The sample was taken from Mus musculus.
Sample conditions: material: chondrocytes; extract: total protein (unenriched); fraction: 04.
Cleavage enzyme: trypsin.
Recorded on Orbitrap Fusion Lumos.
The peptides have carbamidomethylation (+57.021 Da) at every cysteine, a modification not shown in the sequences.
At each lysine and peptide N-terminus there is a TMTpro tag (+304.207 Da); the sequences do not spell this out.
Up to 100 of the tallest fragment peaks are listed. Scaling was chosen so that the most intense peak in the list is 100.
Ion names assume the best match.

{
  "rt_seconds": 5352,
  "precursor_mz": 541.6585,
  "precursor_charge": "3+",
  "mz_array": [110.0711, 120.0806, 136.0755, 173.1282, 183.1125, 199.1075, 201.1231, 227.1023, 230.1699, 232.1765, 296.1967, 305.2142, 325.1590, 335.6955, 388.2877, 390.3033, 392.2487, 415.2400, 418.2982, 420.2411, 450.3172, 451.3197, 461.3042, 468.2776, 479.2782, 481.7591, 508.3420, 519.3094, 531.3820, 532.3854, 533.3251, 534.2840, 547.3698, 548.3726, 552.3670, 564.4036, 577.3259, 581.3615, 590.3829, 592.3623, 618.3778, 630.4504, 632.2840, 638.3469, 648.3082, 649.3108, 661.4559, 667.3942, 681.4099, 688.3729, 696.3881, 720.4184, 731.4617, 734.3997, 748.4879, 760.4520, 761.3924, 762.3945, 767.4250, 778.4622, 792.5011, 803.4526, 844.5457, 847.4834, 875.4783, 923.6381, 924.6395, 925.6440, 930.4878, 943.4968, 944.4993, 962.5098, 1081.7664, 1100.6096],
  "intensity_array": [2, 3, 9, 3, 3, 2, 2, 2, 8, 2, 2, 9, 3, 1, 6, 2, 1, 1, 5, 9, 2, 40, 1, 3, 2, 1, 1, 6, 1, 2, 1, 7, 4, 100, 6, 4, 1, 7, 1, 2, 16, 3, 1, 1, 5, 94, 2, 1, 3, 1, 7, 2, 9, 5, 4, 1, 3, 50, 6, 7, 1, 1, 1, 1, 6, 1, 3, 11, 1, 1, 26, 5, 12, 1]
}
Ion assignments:
451.32 → y1
548.37 → y2
661.46 → y3
748.49 → y4
420.24 → b1
534.28 → b2
649.31 → b3
762.39 → b4
875.48 → b5
962.51 → b6
731.46 → y4-NH3
844.55 → y5-NH3
632.28 → b3-NH3
944.50 → b6-H2O
392.25 → a1
734.40 → a4
847.48 → a5
173.13 → int(IS-CO)
183.11 → int(IS-H2O)
201.12 → int(IS)
305.21 → whole tag
Top candidate: DNDLISLPK
Conf.: very strong, 99%
Mass error: +0.0 ppm; Intensity explained: 68%; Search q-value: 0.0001; Organism: Mus musculus; Measured neutral mass: 1621.954 Da